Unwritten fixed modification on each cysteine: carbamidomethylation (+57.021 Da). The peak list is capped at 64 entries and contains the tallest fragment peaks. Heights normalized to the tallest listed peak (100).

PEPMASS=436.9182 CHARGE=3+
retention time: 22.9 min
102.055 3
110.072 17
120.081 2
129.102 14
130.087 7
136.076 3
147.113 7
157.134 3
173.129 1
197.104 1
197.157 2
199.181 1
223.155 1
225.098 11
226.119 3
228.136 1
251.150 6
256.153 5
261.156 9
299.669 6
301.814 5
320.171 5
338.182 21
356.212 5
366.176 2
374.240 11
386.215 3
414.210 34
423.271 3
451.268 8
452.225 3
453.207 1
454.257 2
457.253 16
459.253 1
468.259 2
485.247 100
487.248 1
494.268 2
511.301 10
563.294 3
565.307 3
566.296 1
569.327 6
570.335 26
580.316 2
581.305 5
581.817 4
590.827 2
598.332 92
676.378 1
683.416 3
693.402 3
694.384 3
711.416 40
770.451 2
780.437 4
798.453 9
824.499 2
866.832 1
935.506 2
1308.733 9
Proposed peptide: RGAEAILSHLNK [firm, 99%]
Modifications: none
Error: +1.4 ppm
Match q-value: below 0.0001
From protein: Dihydroxyacetone kinase (SMACR_02626, A0A8S9A4M4)
Protein positions: 452-463
Organism: Sordaria macrospora
Peaks accounted for: 102.055 Imm-E | 110.072 Imm-H | 129.102 y1-H2O | 130.087 y1-NH3 | 147.113 y1 | 197.104 b2-NH3 | 223.155 int HL-CO | 225.098 int SH | 228.136 int LN | 251.150 int HL | 256.153 y4²⁺ | 261.156 y2 | 299.669 b6²⁺ | 320.171 int LSH-H2O | 338.182 int LSH | 356.212 b7²⁺ | 374.240 y3 | 386.215 a4 | 414.210 b4 | 451.268 int ILSH | 452.225 int SHLN | 457.253 a5 | 459.253 b9-H2O²⁺ | 468.259 b9²⁺ | 485.247 b5 | 494.268 y4-NH3 | 511.301 y4 | 570.335 a6 | 580.316 b6-H2O | 581.305 b6-NH3 | 581.817 b11²⁺ | 598.332 b6 | 683.416 a7 | 693.402 b7-H2O | 694.384 b7-NH3 | 711.416 b7 | 770.451 a8 | 780.437 b8-H2O | 798.453 b8 | 824.499 y7 | 935.506 b9 | 1308.733 parent

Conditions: The origin of the sample is Sordaria macrospora. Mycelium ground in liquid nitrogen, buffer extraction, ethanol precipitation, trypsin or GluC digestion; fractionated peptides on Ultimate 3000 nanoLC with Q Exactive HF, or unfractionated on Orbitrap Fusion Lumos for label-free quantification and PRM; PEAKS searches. Sample details: strain: R19027 (wild type); genotype: wild type; genome: PRJNA391581; material: mycelium; time: 7 days; medium: BMM liquid medium; method: trypsin digestion, pH 8. Peptides were generated by digestion with trypsin.